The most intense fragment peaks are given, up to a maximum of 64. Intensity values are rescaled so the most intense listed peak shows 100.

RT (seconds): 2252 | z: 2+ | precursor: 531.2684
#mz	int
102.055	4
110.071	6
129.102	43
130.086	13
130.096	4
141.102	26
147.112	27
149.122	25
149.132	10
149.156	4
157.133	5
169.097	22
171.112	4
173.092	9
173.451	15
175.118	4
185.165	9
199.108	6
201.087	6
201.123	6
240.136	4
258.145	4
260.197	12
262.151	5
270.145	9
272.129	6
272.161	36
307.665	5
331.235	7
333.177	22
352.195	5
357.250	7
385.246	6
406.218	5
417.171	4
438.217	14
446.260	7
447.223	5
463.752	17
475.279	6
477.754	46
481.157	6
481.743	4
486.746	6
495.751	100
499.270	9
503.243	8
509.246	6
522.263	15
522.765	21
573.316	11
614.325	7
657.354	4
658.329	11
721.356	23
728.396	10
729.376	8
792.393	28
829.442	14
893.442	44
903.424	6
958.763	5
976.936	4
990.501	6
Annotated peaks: 147.112 = y1 +K | 333.177 = y3 +GE | 446.260 = y4 +I | 721.356 = y6 +M[+15.9949]Q | 792.393 = y7 +A | 893.442 = y8 +T | 447.223 = y8++ | 990.501 = y9 +P | 495.751 = y9++ | 169.097 = b2 +AP | 270.145 = b3 +T | 129.102 = y1-H2O | 130.086 = y1-NH3 | 258.145 = y2-H2O | 657.354 = y6-CH4SO | 728.396 = y7-CH4SO | 829.442 = y8-CH4SO | 438.217 = y8-H2O++ | 463.752 = y9-CH4SO++ | 486.746 = y9-H2O++ | 141.102 = a2 | 499.270 = prec-CH4SO++ | 522.263 = prec-H2O++ | 171.112 = IG internal | 173.092 = TA internal | 199.108 = PT internal | 102.055 = E immonium
Interpretation: APTAM[+15.9949]QIGEK
Match confidence: very high
PTMs: oxidation on M5; Molecular formula: C44H76N12O16S; Monoisotopic mass: 1060.5223 Da; Precursor error: -0.0 ppm; Intensity explained: 59%; Backbone bonds with an ion: 7 of 9; Precursor neutral mass: 1060.522 Da

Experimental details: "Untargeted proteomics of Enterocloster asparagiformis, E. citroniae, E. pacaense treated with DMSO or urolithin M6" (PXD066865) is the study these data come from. Proteolytic enzyme: trypsin. Acquired on Orbitrap Fusion.